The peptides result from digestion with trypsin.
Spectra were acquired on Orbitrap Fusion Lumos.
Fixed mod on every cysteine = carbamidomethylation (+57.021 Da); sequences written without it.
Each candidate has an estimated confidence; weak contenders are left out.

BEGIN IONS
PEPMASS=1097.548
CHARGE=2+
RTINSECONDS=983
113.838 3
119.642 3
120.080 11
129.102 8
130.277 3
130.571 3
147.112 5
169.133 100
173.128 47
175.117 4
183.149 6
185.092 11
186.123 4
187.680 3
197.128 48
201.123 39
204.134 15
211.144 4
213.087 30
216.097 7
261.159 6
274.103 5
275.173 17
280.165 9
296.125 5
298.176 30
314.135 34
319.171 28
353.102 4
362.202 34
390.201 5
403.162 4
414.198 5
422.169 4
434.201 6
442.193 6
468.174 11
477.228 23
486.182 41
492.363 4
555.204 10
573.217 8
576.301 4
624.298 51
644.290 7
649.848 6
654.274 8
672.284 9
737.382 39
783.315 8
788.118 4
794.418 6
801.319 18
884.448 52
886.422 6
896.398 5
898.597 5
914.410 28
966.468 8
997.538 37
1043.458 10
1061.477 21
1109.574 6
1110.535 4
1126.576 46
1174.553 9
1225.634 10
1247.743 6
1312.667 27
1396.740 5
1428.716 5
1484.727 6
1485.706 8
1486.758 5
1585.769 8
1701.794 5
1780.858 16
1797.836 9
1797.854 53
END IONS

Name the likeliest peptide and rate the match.
TVPVPDTGDSVELFIFDSAGK (confidence 99%)

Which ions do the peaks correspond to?
y1 147.112
y2 204.134
y3 275.173
y4 362.202
y5 477.228
y6 624.298
y7 737.382
y8 884.448
y9 997.538
y10 1126.576
y11 1225.634
y12 1312.667
y14 1484.727
y15 1585.769
y17 1797.854
b2 201.123
b3 298.176
y1-H2O 129.102
y2-H2O 186.123
b3-H2O 280.165
a2 173.128
int. VP-CO 169.133
int. PD-CO 185.092
int. VP 197.128
int. PD 213.087
int. SAG 216.097
int. LF 261.159
int. DTG 274.103
int. PDT-H2O 296.125
int. PDT 314.135
int. ELF 390.201
int. PDTGD 486.182
int. PDTGDS 573.217
imm(F) 120.080

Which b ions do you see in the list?
b2 and b3.

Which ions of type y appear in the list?
y1, y2, y3, y4, y5, y6, y7, y8, y9, y10, y11, y12, y14, y15 and y17.

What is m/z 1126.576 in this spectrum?
The peak at m/z 1126.576 is the ion y10, which here means the last 10 residues (ELFIFDSAGK), charge 1+.